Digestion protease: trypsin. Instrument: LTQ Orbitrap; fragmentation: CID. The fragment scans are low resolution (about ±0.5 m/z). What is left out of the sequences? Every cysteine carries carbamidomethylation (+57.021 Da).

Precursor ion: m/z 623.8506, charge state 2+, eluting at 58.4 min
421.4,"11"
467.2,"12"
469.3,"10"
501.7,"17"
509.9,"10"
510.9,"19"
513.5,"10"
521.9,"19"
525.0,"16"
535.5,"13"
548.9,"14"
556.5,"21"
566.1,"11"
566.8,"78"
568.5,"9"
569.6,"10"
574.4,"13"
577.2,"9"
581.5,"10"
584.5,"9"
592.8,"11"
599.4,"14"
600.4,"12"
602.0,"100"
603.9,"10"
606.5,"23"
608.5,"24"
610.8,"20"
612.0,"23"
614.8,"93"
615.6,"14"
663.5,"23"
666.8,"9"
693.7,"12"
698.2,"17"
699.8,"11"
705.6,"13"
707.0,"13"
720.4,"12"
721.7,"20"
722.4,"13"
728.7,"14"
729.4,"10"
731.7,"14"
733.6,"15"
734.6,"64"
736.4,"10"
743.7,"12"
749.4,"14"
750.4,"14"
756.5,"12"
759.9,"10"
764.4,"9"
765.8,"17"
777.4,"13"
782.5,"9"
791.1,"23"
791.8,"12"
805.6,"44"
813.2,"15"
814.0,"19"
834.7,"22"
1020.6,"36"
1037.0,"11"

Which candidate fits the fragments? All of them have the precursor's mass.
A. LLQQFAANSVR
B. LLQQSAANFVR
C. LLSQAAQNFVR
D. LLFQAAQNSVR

Best fit: C

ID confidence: 0.98
Peak identities: 421.4 (y3 +FVR), 535.5 (y4 +N), 663.5 (y5 +Q), 734.6 (y6 +A), 805.6 (y7 +A), 1020.6 (y9 +SQ), 513.5 (b5), 584.5 (b6 +A), 614.8 (precursor-H2O^2+)